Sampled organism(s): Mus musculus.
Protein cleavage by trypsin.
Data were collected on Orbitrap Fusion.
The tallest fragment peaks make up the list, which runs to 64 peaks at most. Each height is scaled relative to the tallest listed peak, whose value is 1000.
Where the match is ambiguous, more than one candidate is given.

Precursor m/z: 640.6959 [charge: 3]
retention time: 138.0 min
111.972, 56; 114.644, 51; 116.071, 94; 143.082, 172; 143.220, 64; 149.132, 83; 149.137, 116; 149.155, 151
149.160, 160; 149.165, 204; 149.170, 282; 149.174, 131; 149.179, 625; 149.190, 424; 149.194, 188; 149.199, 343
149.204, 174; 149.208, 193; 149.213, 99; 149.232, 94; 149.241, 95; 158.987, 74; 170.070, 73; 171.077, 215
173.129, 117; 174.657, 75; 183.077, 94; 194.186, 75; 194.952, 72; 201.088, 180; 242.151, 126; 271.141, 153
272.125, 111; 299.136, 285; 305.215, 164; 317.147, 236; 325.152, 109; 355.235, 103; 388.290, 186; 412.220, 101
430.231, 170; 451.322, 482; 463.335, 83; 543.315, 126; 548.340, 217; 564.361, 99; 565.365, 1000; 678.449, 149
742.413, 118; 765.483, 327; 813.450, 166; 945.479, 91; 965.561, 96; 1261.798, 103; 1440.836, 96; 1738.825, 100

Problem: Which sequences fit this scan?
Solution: STQLLQAAAAEASLNK[TMTpro]
Confidence: secure, 99%

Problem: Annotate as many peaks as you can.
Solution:
mz,ion
171.077,b2-H2O
271.141,int QAA
272.125,int AAE
299.136,b3-H2O
305.215,intact tag
317.147,b3
355.235,int QLL
412.220,b4-H2O
430.231,b4
451.322,y1
543.315,b5
548.340,y2-NH3
565.365,y2
678.449,y3
742.413,b7
765.483,y4
813.450,b8
965.561,y6

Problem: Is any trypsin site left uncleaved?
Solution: There are none.